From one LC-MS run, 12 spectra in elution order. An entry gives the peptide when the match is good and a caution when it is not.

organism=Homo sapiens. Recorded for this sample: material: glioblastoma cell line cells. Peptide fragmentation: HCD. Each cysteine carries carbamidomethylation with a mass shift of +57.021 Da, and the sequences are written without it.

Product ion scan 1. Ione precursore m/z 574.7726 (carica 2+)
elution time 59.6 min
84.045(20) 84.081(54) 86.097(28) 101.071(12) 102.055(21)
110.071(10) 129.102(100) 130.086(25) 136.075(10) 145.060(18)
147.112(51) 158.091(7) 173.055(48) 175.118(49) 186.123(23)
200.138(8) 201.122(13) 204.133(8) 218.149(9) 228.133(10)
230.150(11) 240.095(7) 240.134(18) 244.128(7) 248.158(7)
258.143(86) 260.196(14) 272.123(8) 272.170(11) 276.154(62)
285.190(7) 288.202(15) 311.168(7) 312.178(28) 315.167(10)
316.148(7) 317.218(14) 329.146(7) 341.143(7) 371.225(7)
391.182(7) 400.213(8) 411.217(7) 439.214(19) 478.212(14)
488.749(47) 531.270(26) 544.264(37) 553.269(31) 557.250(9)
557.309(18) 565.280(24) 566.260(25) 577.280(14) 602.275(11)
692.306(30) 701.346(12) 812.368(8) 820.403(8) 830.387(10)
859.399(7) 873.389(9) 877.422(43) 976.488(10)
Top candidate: [Carbamyl]-EVGKDVSDEK (0.99)
Modifications: carbamylation on the N-terminus; Calculated mass: 1147.5357 Da; Error: -4.4 ppm; Order taken from the database: none
Marked peaks: imm. E-H2O = 84.045, imm. K-NH3 = 84.081, imm. E = 102.055, y_1-H2O = 129.102, y_1-NH3 = 130.086, a_1 = 145.060, y_1 = 147.112, b_1 = 173.055, GK internal = 186.123, a_2 = 244.128, y_2-H2O = 258.143, b_2 = 272.123, y_2 = 276.154, VGK internal = 285.190, b_3 = 329.146, y_3 = 391.182, y_8^2 = 439.214, y_4 = 478.212, y_9^2 = 488.749, p-NH3^2 = 566.260, y_5 = 577.280, y_6 = 692.306, y_7 = 820.403, b_8 = 873.389, y_8 = 877.422, y_9 = 976.488

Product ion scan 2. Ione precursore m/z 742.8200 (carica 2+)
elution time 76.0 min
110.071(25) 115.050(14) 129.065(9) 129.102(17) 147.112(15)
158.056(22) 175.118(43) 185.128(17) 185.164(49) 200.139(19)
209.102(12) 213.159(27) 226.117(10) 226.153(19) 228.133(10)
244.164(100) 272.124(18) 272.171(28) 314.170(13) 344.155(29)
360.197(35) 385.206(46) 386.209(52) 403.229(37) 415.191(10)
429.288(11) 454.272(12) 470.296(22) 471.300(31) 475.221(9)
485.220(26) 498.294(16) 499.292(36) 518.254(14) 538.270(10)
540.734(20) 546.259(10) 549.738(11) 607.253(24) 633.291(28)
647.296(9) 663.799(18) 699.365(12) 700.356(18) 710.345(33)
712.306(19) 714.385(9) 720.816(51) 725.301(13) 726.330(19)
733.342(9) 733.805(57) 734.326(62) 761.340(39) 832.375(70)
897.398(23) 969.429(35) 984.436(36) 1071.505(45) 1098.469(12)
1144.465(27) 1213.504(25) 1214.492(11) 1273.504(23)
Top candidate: [Carbamyl]-NIDEHANEDVER selected as M+1 (0.90)
Modifications: carbamylation on the N-terminus; Calculated mass: 1482.6335 Da; Order taken from the database: V10-E11
Marked peaks: imm. H = 110.071, b_1 = 158.056, y_1 = 175.118, y_3 = 403.229, y_8^2 = 485.220, y_4 = 518.254, y_9-H2O^2 = 540.734, y_9^2 = 549.738, y_10^2 = 607.253, y_5 = 647.296, y_11^2 = 663.799, p-NH3^2 = 733.805, y_6 = 761.340, y_7 = 832.375, y_8 = 969.429, y_9 = 1098.469, y_10 = 1213.504

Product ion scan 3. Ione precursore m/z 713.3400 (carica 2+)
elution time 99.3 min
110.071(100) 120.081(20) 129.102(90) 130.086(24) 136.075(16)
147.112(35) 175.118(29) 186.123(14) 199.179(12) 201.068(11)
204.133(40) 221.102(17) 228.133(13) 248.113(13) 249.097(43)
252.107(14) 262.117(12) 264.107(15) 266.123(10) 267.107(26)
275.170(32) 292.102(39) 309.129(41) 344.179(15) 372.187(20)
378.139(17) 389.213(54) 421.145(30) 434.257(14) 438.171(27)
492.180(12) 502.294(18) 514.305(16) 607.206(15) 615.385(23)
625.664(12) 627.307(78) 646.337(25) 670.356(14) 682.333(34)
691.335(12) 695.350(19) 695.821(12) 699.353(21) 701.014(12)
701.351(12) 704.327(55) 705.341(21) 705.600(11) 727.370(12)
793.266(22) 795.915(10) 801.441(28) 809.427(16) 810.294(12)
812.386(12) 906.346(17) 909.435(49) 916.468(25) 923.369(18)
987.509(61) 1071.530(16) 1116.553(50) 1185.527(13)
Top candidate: [Carbamyl]-QHEADADLINAGK selected as M+1 (0.90)
Modifications: carbamylation on the N-terminus; Calculated mass: 1423.6692 Da; Order taken from the database: A6-D7
Marked peaks: imm. H = 110.071, y_1-H2O = 129.102, y_1-NH3 = 130.086, y_1 = 147.112, y_2-H2O = 186.123, y_2 = 204.133, IN internal = 228.133, HE-H2O internal = 249.097, HE internal = 267.107, y_3 = 275.170, b_2-NH3 = 292.102, b_2 = 309.129, y_4-NH3 = 372.187, y_4 = 389.213, b_3-NH3 = 421.145, b_3 = 438.171, b_4-NH3 = 492.180, y_5 = 502.294, b_5-NH3 = 607.206, y_6 = 615.385, y_12^2 = 627.307, p-NH3^2 = 704.327, b_7-NH3 = 793.266, y_8 = 801.441, b_7 = 810.294, b_8-NH3 = 906.346, y_9 = 916.468, y_10 = 987.509, y_11 = 1116.553

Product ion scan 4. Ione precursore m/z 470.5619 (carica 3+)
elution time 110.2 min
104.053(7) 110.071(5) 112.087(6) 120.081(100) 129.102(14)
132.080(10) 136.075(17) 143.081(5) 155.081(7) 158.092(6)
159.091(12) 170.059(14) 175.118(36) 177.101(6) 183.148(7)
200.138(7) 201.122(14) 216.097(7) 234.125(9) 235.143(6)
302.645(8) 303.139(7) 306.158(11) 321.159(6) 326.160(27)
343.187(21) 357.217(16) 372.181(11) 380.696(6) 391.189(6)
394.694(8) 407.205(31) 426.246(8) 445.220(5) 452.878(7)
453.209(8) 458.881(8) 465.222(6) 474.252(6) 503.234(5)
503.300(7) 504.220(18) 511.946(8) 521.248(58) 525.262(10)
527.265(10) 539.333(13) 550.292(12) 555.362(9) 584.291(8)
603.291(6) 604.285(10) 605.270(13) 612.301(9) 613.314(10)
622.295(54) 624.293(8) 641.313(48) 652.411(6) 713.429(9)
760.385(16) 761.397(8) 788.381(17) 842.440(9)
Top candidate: WRPGSGFTNTMR (0.99)
Modifications: none; Calculated mass: 1408.6670 Da; Error: -2.2 ppm; Order taken from the database: P3-S5
Marked peaks: imm. M = 104.053, imm. R-NH3 = 112.087, imm. F = 120.081, PG internal = 155.081, y_1-NH3 = 158.092, imm. W = 159.091, y_1 = 175.118, TN internal = 216.097, y_5-H2O^2 = 302.645, y_5-NH3^2 = 303.139, y_2 = 306.158, b_6^2 = 321.159, b_2-NH3 = 326.160, b_2 = 343.187, b_7^2 = 394.694, y_3 = 407.205, b_8^2 = 445.220, y_4-H2O = 503.234, y_4-NH3 = 504.220, y_4 = 521.248, b_5 = 584.291, y_11-H2O^2 = 603.291, y_5-H2O = 604.285, y_5-NH3 = 605.270, y_11^2 = 612.301, a_6 = 613.314, y_5 = 622.295, b_6 = 641.313, a_7 = 760.385, b_7 = 788.381

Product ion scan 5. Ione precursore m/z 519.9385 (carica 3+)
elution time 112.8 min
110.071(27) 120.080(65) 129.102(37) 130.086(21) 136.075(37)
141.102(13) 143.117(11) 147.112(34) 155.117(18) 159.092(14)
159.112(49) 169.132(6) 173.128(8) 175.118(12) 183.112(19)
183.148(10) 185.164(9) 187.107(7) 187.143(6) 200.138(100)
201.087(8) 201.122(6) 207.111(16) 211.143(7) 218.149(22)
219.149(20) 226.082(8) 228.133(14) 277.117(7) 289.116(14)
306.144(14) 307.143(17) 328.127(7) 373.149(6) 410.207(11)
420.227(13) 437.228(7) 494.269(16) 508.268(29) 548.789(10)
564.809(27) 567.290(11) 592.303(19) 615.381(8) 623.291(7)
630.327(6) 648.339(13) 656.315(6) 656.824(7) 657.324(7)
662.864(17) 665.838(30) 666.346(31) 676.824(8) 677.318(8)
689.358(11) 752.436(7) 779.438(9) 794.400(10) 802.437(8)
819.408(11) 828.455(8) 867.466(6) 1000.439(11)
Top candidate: NIFSTQDHAAAAIAK (0.99)
Modifications: none; Calculated mass: 1556.7947 Da; Error: -0.7 ppm; Order taken from the database: N1-I2, T5-Q6, A9-I13
Marked peaks: imm. H = 110.071, imm. F = 120.080, y_1-H2O = 129.102, y_1-NH3 = 130.086, y_1 = 147.112, a_2 = 200.138, y_2-NH3 = 201.122, y_2 = 218.149, b_2 = 228.133, y_11^2 = 548.789, y_12^2 = 592.303, y_7 = 615.381, y_13-NH3^2 = 657.324, y_13^2 = 665.838, y_8 = 752.436, y_9 = 867.466

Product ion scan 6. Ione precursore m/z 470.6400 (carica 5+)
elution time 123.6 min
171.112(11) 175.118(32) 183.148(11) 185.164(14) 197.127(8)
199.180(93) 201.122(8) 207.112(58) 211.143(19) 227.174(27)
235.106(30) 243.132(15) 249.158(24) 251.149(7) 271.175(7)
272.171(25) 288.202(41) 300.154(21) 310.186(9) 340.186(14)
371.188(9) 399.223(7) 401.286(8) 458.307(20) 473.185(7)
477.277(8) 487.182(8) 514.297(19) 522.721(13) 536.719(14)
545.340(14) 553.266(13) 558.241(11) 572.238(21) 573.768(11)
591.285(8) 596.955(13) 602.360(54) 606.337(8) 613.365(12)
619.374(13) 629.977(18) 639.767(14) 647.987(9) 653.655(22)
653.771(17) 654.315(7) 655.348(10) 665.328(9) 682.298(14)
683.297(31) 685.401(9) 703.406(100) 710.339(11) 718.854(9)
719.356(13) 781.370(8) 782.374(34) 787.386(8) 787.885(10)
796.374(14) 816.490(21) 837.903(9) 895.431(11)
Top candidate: LLYAVN[Deamidated]THCHADHITGSGLLR (0.98)
Modifications: deamidation on N6; Calculated mass: 2348.1695 Da; Error: -2.5 ppm; Order taken from the database: Y3-N6, C9-D12
Marked peaks: AV internal = 171.112, y_1 = 175.118, a_2 = 199.180, YA-CO internal = 207.112, b_2 = 227.174, YA internal = 235.106, HI internal = 251.149, y_2-NH3 = 271.175, y_2 = 288.202, y_3 = 401.286, y_4 = 458.307, y_9^2 = 477.277, y_5 = 545.340, y_6 = 602.360, y_7-H2O = 685.401, y_7 = 703.406, y_13-NH3^2 = 710.339, y_13^2 = 718.854, y_13^2+i = 719.356, y_14^2 = 787.386, y_14^2+i = 787.885, y_8 = 816.490, y_15^2 = 837.903

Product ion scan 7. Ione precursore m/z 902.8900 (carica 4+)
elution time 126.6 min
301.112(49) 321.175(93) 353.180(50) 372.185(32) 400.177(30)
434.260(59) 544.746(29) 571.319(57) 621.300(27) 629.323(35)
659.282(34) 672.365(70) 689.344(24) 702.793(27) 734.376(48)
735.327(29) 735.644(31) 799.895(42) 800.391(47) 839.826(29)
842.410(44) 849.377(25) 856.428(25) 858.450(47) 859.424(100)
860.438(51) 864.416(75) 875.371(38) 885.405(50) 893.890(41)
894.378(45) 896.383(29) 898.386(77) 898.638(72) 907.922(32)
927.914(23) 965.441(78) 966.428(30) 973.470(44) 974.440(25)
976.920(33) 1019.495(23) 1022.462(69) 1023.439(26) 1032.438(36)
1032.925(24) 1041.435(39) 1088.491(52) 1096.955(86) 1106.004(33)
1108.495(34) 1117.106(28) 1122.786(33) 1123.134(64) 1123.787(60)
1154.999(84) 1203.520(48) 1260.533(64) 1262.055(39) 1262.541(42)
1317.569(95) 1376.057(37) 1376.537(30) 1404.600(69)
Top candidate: KIALESEGRPEEQMESDNCSGGDDDWTHLSSK selected as M+1 (0.90)
Modifications: only the fixed ones; Calculated mass: 3606.5475 Da; Order taken from the database: K1-I2, A3-Q13, S30-K32
Marked peaks: y_3 = 321.175, y_4 = 434.260, y_9^2 = 544.746, y_5 = 571.319, y_12^2 = 659.282, y_6 = 672.365, y_13^2 = 702.793, b_13^2 = 734.376, b_19^3 = 735.327, b_14^2 = 799.895, b_14^2+i = 800.391, y_15^2 = 839.826, y_7 = 858.450, b_15^2 = 864.416, p-NH3^4 = 898.386, p-NH3^4+i = 898.638, b_16^2 = 907.922, b_17^2 = 965.441, y_8 = 973.470, b_18^2 = 1022.462, y_9 = 1088.491, y_30^3 = 1122.786, y_10 = 1203.520, y_11 = 1260.533, y_12 = 1317.569, y_13 = 1404.600

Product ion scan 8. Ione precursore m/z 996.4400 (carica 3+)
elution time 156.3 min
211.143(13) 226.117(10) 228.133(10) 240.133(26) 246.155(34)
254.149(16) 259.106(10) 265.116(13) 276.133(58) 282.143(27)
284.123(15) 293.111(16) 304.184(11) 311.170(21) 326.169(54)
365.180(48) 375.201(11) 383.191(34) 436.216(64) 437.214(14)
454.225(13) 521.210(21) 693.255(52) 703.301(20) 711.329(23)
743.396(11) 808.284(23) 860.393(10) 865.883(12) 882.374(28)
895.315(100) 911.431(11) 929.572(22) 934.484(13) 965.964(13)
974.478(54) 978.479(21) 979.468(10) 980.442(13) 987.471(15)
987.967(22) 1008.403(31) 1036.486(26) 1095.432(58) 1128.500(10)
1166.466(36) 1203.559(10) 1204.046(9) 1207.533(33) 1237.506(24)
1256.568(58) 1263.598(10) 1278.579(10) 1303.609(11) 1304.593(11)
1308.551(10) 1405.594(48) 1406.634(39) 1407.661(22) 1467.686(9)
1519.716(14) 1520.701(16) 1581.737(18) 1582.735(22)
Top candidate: FQVPTAHSEMQPLDPAAASISDGDCDAR selected as M+1 (0.55); or FQVPTAHSEMQ[Deamidated]PLDPAAASISDGDCDAR (0.35)
Marked peaks for the leading candidate: PL internal = 211.143, QP internal = 226.117, QV internal = 228.133, PAA internal = 240.133, y_2 = 246.155, b_2-NH3 = 259.106, b_2 = 276.133, DPA internal = 284.123, PAAA internal = 311.170, PLD internal = 326.169, b_3 = 375.201, QPLD internal = 454.225, y_4 = 521.210, y_6 = 693.255, y_14^2 = 703.301, y_7 = 808.284, y_17^2 = 865.883, y_8 = 895.315, b_9-H2O = 979.468, b_9-NH3 = 980.442, y_9 = 1008.403, y_10 = 1095.432, b_10 = 1128.500, y_11 = 1166.466, y_12 = 1237.506, b_11 = 1256.568, y_13 = 1308.551, y_14 = 1405.594, b_14 = 1581.737, b_14+i = 1582.735

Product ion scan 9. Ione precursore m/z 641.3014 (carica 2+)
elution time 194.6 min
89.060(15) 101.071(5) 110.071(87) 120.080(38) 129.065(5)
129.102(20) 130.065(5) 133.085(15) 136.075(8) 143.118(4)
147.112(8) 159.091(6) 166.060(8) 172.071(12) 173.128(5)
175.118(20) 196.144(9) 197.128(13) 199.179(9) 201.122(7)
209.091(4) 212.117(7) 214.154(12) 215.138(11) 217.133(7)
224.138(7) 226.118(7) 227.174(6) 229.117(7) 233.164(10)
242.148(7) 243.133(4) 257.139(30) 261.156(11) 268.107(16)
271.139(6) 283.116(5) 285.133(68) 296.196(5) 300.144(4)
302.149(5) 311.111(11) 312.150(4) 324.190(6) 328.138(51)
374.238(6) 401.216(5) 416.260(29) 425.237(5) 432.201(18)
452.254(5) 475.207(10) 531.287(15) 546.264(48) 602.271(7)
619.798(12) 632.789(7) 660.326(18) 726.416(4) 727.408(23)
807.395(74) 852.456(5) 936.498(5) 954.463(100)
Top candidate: [Carbamyl]-FHFFEDQLR (0.99)
Modifications: carbamylation on the N-terminus; Calculated mass: 1280.5938 Da; Error: -4.3 ppm; Order taken from the database: Q7-L8
Marked peaks: imm. Q = 101.071, imm. H = 110.071, imm. F = 120.080, y_1 = 175.118, QL-CO internal = 214.154, QL internal = 242.148, y_4-H2O^2 = 257.139, HF internal = 285.133, a_2 = 300.144, b_2 = 328.138, y_3 = 416.260, HFF internal = 432.201, b_3 = 475.207, y_4 = 531.287, y_8^2 = 546.264, p-NH3^2 = 632.789, y_5 = 660.326, y_6 = 807.395, y_7 = 954.463

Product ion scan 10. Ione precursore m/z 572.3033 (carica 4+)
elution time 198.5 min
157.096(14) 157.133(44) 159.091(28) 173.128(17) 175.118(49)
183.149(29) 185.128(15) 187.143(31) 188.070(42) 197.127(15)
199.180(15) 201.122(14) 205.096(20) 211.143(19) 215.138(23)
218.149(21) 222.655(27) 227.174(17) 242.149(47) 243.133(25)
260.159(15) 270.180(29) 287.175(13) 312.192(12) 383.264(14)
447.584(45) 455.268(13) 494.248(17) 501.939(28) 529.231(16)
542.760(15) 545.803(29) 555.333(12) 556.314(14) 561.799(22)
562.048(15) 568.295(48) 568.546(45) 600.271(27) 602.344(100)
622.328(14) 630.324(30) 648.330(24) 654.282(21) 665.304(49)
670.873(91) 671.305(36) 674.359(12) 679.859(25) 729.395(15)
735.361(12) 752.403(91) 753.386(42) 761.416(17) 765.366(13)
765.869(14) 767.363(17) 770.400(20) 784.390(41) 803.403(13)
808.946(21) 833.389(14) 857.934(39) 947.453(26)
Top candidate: [Acetyl]-REAEAAIYHLQLFEELRR (0.90)
Modifications: acetylation on the N-terminus; Calculated mass: 2285.1917 Da; Error: -3.3 ppm; Order taken from the database: R1-A6, Q11-E14, L16-R17
Marked peaks: y_1 = 175.118, y_3^2 = 222.655, y_4^2 = 287.175, y_10^3 = 447.584, y_11^3 = 501.939, y_8^2 = 545.803, y_4-H2O = 555.333, y_4-NH3 = 556.314, y_9^2 = 602.344, y_10^2 = 670.873, y_11^2 = 752.403, b_13-NH3^2 = 784.390, y_12^2 = 808.946

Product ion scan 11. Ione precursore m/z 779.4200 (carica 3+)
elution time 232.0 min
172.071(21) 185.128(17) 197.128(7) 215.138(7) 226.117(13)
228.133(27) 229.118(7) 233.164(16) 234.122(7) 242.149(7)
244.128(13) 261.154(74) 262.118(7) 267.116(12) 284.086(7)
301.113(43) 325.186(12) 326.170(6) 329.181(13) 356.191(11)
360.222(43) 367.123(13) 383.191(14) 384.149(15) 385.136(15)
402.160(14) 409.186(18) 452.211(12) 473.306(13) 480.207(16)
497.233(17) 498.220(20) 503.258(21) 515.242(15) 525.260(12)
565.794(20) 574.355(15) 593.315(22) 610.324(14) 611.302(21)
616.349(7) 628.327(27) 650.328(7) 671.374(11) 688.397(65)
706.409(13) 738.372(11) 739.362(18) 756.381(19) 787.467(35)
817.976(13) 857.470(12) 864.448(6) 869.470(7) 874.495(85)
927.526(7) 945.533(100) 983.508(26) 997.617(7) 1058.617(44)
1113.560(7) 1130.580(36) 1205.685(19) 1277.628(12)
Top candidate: NGETLLGAINFFIASVNTLVNK selected as M+1 (0.80); or NGETLLGAIN[Deamidated]FFIASVNTLVNK (0.10)
Marked peaks for the leading candidate: b_2 = 172.071, AI internal = 185.128, TL-H2O internal = 197.128, TL internal = 215.138, IN internal = 228.133, NF-CO internal = 234.122, LGA internal = 242.149, y_2-NH3 = 244.128, y_2 = 261.154, NF internal = 262.118, b_3-NH3 = 284.086, b_3 = 301.113, NTL internal = 329.181, GAIN internal = 356.191, y_3 = 360.222, b_4-H2O = 384.149, b_4-NH3 = 385.136, b_4 = 402.160, NFF internal = 409.186, y_4 = 473.306, b_5-H2O = 497.233, b_5-NH3 = 498.220, b_5 = 515.242, y_5 = 574.355, b_6-NH3 = 611.302, b_6 = 628.327, y_6-NH3 = 671.374, y_6 = 688.397, b_8-H2O = 738.372, b_8-NH3 = 739.362, b_8 = 756.381, y_7 = 787.467, y_8-NH3 = 857.470, b_9 = 869.470, y_8 = 874.495, y_9-H2O = 927.526, y_9 = 945.533, b_10 = 983.508, y_10 = 1058.617, b_11-NH3 = 1113.560, b_11 = 1130.580, y_11 = 1205.685

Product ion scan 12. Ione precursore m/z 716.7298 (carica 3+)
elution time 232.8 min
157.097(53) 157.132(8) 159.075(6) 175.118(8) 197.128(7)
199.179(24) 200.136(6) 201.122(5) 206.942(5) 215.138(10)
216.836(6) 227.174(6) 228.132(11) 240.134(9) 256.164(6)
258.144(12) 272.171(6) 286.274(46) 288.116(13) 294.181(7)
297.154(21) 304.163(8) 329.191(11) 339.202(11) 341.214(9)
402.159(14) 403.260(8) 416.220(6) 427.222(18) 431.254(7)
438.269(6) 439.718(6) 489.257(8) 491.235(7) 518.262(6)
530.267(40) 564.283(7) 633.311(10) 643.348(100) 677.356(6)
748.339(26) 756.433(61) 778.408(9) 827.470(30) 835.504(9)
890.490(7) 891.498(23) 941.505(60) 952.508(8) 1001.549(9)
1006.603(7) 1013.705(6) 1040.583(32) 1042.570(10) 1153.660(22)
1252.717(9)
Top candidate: [Carbamyl]-LTGENPLQVLVNAIINSGPR (0.99)
Modifications: carbamylation on the N-terminus; Calculated mass: 2147.1699 Da; Error: -1.1 ppm; Order taken from the database: G3-Q8
Marked peaks: b_1 = 157.097, TG internal = 159.075, y_1 = 175.118, II-CO internal = 199.179, QV-CO internal = 200.136, II internal = 227.174, QV internal = 228.132, b_2-H2O = 240.134, b_2 = 258.144, y_2 = 272.171, TGE internal = 288.116, b_3-H2O = 297.154, y_3 = 329.191, PLQ internal = 339.202, LQV internal = 341.214, TGEN internal = 402.159, y_4 = 416.220, PLQV internal = 438.269, y_5 = 530.267, y_6 = 643.348, y_7 = 756.433, y_8 = 827.470, y_9 = 941.505, y_10 = 1040.583, y_11 = 1153.660, y_12 = 1252.717